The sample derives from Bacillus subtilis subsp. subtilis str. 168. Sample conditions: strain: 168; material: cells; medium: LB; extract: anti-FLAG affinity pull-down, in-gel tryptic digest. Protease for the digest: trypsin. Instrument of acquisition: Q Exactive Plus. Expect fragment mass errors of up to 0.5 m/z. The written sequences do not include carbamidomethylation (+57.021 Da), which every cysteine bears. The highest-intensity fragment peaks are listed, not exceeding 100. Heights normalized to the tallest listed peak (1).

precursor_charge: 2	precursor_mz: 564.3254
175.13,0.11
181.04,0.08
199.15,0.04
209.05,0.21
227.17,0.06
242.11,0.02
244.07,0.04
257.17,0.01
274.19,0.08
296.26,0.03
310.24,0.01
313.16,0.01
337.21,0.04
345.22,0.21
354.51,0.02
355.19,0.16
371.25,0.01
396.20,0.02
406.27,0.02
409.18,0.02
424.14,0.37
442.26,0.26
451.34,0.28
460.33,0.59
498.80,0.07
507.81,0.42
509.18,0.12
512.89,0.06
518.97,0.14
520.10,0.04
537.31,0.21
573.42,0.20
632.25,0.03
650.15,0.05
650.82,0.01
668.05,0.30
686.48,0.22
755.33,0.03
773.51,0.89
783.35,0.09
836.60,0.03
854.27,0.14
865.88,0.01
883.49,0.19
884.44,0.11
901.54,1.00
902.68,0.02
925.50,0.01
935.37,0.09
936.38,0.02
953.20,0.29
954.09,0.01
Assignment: [Acetyl]-ALQSILDAVR
Confidence in the match: probable, 85%
Could also be: anything else (outside chance, 15%)
Modifications: acetylation on the N-terminus | Calculated monoisotopic mass: 1126.6346 Da | Precursor mass error: +1.4 ppm | Bond coverage: 9 of 9 | From protein: Ribonuclease R (rnr, O32231) | Location: 508-517 | Protein's organism: Bacillus subtilis | Measured neutral mass: 1126.636 Da | Order not shown by the fragments: none
Fragment annotation:
* 175.13 = y1+
* 274.19 = y2+
* 345.22 = y3+
* 460.33 = y4+
* 573.42 = y5+
* 686.48 = y6+
* 773.51 = y7+
* 901.54 = y8+
* 451.34 = y8++
* 507.81 = y9++
* 227.17 = b2+
* 355.19 = b3+
* 442.26 = b4+
* 783.35 = b7+
* 854.27 = b8+
* 883.49 = y8-H2O+
* 498.80 = y9-H2O++
* 209.05 = b2-H2O+
* 337.21 = b3-H2O+
* 424.14 = b4-H2O+
* 537.31 = b5-H2O+
* 836.60 = b8-H2O+
* 935.37 = b9-H2O+
* 199.15 = a2+
* 884.44 = y8-H2O+ 13C
* 902.68 = y8+ 13C